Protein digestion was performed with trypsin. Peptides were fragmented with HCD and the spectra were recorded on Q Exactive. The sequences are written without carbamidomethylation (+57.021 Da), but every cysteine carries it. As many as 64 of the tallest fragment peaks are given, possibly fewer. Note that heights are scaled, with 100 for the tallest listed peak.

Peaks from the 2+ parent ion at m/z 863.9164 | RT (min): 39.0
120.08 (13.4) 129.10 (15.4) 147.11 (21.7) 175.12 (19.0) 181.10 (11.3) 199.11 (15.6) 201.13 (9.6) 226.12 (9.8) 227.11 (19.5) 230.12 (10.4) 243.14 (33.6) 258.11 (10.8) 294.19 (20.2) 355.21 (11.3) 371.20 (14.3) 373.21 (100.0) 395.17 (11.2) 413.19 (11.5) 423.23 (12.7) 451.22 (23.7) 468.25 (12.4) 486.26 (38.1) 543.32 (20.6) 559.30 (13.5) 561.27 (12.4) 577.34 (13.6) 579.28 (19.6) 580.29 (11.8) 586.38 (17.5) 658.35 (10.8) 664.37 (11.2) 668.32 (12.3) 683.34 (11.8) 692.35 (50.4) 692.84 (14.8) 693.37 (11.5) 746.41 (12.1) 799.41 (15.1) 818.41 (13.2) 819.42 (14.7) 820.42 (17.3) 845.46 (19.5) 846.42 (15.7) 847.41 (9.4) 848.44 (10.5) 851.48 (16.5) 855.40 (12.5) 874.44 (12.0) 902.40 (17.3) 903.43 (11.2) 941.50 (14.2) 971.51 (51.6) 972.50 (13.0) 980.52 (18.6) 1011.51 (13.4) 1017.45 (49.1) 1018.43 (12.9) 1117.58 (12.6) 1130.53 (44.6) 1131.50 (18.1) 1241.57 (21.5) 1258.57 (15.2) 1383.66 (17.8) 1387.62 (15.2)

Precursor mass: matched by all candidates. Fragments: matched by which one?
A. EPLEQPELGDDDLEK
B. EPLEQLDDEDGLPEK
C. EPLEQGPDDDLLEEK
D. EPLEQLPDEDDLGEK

Which one? B, EPLEQLDDEDGLPEK.

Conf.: firm, 99%
Identified fragments:
ion	m/z
y1-H2O	129.10
y1	147.11
a2	199.11
b2	227.11
y3-H2O	355.21
internal LEQ	371.20
y3	373.21
b4-H2O	451.22
internal PLEQ	468.25
y5	543.32
b5-H2O	579.28
y6	658.35
b6-H2O	692.35
y14++	799.41
prec-NH3++	855.40
y8	902.40
y9	1017.45
y10	1130.53
y11-NH3	1241.57
y11	1258.57
y12	1387.62